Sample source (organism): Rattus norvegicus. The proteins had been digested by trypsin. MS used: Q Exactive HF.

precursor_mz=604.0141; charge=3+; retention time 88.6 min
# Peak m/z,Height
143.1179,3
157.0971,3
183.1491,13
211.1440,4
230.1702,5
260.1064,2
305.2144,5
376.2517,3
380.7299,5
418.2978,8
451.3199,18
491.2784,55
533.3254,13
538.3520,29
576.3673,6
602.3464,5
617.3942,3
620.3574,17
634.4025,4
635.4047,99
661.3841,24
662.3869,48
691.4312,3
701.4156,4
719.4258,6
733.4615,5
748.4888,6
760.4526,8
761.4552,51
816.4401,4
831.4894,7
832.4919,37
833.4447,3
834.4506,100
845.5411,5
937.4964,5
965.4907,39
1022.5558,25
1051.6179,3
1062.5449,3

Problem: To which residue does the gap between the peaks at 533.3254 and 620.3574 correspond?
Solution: The gap amounts to 87.0320; the matching residue is serine (S) at residue mass 87.0320.

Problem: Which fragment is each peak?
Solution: 451.3199 [y1+]; 538.3520 [y2+]; 635.4047 [y3+]; 748.4888 [y4+]; 845.5411 [y5+]; 418.2978 [b1+]; 533.3254 [b2+]; 620.3574 [b3+]; 719.4258 [b4+]; 834.4506 [b5+]; 965.4907 [b6+]; 1062.5449 [b7+]; 617.3942 [y3-H2O+]; 602.3464 [b3-H2O+]; 701.4156 [b4-H2O+]; 816.4401 [b5-H2O+]; 691.4312 [a4+]; 937.4964 [a6+]; 183.1491 [internal PL-CO]; 211.1440 [internal PL]; 305.2144 [intact tag]

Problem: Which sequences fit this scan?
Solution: [+304.2071]-LDSVDMPLPSK[+304.2071] [very high]

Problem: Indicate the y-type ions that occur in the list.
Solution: y1, y2, y3, y4 and y5.